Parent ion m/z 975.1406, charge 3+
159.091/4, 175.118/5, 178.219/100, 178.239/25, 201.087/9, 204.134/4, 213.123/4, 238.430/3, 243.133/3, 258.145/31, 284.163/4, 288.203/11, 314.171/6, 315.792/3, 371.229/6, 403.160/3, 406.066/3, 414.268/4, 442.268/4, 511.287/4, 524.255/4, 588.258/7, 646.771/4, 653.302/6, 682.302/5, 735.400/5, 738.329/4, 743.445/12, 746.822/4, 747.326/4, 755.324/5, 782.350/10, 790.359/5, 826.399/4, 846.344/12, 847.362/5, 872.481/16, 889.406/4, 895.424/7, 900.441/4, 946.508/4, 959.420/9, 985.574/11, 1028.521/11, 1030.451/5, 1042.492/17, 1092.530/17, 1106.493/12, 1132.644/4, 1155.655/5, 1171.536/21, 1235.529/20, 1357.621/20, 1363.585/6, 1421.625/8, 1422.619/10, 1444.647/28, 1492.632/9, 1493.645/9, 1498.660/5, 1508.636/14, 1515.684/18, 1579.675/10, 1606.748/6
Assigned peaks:
204.13  y2
1092.53  y10
1235.53  b11
646.77  b12^2+
1363.59  b13
682.30  b13^2+
1492.63  b14
746.82  b14^2+
1028.52  y10-CH4SO
747.33  b14^2+ 13C
1493.65  b14 13C
Putative IDs:
1. YDLASFHSQDAGAELIIPSEESM[Oxidation]IVGK | about even
Likely co-fragmented peptide: SGLLASWEFLEEHM[Oxidation]ER (2+), giving y1 175.12, b3 258.15, b4 371.23, b5 442.27, y4 588.26, y6 846.34, y7 959.42, y8 1106.49, y11 1508.64, y12 1579.68

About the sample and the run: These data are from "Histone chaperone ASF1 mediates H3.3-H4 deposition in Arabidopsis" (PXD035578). The sample analysed here came from Arabidopsis thaliana. The sample: strain: Col-0; method: IP-MS, 140 min gradient, Orbitrap. The protease here was trypsin. Fragmentation by HCD.